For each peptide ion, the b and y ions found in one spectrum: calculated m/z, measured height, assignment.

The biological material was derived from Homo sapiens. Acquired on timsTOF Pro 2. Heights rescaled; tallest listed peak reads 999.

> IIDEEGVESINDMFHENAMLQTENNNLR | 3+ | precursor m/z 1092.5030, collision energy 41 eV
471.245 389 b4
600.288 486 b5
630.332 451 y5
756.377 637 b7
759.374 336 y6
860.422 256 y7
885.420 407 b8
972.452 371 b9
1085.536 911 b10
1095.986 999 y18++
1101.565 707 y9
1196.044 469 y20++
1208.543 566 b21++
1232.605 97 y10
1260.566 760 y21++
1338.611 672 y23++
1403.132 628 y24++
1494.653 530 b26++
1525.167 336 y26++

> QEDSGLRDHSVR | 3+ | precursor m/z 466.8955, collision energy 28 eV
361.219 812 y3
385.207 999 y6++
393.691 467 b7++
441.749 697 y7++
470.260 884 y8++
498.278 503 y4
513.776 891 y9++
571.289 726 y10++
612.784 604 b11++
613.305 230 y5
635.810 625 y11++
786.374 273 b7

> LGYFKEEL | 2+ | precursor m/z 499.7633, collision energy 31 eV
334.176 629 b3
518.282 672 y4
665.350 896 y5
738.382 500 b6
828.414 301 y6
867.425 379 b7
885.435 999 y7

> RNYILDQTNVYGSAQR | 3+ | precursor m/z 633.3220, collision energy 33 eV
303.178 685 y2
434.215 537 b3
461.247 520 y4
518.268 371 y5
547.299 759 b4
559.783 999 b9++
609.317 512 b10++
660.383 487 b5
681.331 917 y6
775.410 892 b6
780.400 462 y7
894.443 471 y8
903.468 479 b7
1004.516 545 b8
1118.559 479 b9

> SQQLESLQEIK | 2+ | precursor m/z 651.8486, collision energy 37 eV
216.098 328 b2
260.197 478 y2
344.156 324 b3
389.239 224 y3
457.241 193 b4
517.298 243 y4
630.382 216 y5
717.414 999 y6
846.457 293 y7
959.541 170 y8
1087.599 197 y9